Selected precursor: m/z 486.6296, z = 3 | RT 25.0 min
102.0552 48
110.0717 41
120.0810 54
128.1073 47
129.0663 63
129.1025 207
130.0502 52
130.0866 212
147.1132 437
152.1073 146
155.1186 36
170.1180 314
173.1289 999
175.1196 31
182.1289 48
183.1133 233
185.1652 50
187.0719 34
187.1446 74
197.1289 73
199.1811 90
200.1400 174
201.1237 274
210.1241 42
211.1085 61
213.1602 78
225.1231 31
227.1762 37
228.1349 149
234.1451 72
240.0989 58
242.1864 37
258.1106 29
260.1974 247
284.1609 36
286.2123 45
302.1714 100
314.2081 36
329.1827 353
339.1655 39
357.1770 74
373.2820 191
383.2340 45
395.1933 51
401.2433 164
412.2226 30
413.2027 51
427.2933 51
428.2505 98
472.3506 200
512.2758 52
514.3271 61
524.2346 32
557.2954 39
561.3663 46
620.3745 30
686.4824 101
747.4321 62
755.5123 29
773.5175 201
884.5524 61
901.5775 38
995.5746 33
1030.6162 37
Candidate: TVQVEQSK[+86.0368]VLIK (90%)
Modifications: hydroxyisobutyrylation on K8; Formula: C65H116N16O21; Precursor error: +11.6 ppm; Cleavages seen: 10 of 11; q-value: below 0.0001; Protein's organism: Mus musculus; Observed mass: 1456.867 Da; Stretches of unproven order: T1-V2
Annotation: 102.0552 = E immonium; 129.1025 = y1-H2O; 130.0866 = y1-NH3; 147.1132 = y1; 173.1289 = a2; 183.1133 = b2-H2O; 185.1652 = internal-VL-CO; 187.1446 = y3++; 199.1811 = internal-LI-CO; 200.1400 = internal-VQ-CO; 201.1237 = b2; 213.1602 = internal-VL; 227.1762 = internal-LI; 228.1349 = internal-VQ; 240.0989 = internal-EQ-H2O; 242.1864 = y2-H2O; 258.1106 = internal-EQ; 260.1974 = y2; 284.1609 = internal-SK[+86.0368]-H2O; 286.2123 = internal-K[+86.0368]V-CO; 302.1714 = internal-SK[+86.0368]; 314.2081 = internal-K[+86.0368]V; 329.1827 = b3; 339.1655 = internal-QVE-H2O; 357.1770 = internal-QVE; 373.2820 = y3; 401.2433 = internal-SK[+86.0368]V; 427.2933 = internal-K[+86.0368]VL; 428.2505 = b4; 472.3506 = y4; 514.3271 = internal-SK[+86.0368]VL; 557.2954 = b5; 620.3745 = y10-H2O++; 686.4824 = y5; 773.5175 = y6; 884.5524 = y7-NH3; 901.5775 = y7; 1030.6162 = y8

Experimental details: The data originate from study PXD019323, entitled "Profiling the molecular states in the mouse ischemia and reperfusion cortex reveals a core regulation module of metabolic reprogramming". The biological material was derived from Mus musculus. Digest: trypsin. Setup: Q Exactive Plus, HCD.